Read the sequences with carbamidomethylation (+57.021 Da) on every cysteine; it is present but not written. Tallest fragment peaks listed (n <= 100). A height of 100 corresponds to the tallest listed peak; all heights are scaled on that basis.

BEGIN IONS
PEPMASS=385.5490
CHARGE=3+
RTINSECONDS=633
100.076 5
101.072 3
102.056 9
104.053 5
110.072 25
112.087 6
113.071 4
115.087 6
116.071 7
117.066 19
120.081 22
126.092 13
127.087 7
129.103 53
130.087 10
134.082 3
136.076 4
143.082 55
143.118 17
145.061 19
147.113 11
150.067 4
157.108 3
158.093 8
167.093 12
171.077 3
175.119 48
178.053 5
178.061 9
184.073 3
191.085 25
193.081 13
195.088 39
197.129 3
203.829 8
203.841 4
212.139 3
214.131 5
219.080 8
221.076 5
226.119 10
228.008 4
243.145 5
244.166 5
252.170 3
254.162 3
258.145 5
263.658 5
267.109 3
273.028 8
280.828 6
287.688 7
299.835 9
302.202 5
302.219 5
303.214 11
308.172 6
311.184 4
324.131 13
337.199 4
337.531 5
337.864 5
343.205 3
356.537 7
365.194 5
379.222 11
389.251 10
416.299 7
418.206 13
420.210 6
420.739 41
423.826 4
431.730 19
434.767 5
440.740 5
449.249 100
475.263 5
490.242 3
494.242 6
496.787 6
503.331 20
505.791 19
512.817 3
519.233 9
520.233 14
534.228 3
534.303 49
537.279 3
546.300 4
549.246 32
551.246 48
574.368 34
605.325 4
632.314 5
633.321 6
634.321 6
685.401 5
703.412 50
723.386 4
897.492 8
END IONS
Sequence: SGIGHEASLKR (99%)
Modified residues: none; Matched intensity: 50%; Bond coverage: 10 of 10; Organism: Homo sapiens; Precursor neutral mass: 1153.625 Da
Peak identities:
449.249 y8(2+)
703.412 y6
534.303 y10(2+)
175.119 y1
420.739 y7(2+)
195.088 internal GH
574.368 y5
110.072 imm. H
503.331 y4
117.066 a2
145.061 b2
505.791 y9(2+)
324.131 internal GHE
167.093 internal GH-28
303.214 y2
102.056 imm. E
299.835 y8(3+)
158.093 y1-17
897.492 y8
356.537 y10(3+)
416.299 y3
287.688 y5(2+)
112.087 imm. R-17
496.787 y9-18(2+)
308.172 internal IGH
337.864 y9(3+) iso1
440.740 y8-17(2+)
685.401 y6-18
365.194 internal GIGH
258.145 b3
337.531 y9(3+)
343.205 y6-18(2+)
252.170 y4(2+)
157.108 y1-18
267.109 internal HE

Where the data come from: Species of origin: Homo sapiens. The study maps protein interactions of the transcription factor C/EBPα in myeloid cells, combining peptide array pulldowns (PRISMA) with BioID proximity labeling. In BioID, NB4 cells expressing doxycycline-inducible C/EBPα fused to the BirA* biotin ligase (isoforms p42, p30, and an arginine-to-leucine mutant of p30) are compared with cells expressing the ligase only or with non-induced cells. The sample: strain: NB4; material: cells; genotype: BirA* ligase only (control); extract: neutravidin pulldown of biotinylated proteins; method: BioID, label-free DDA, Q Exactive HF-X. Enzyme: trypsin. Dissociation method: HCD.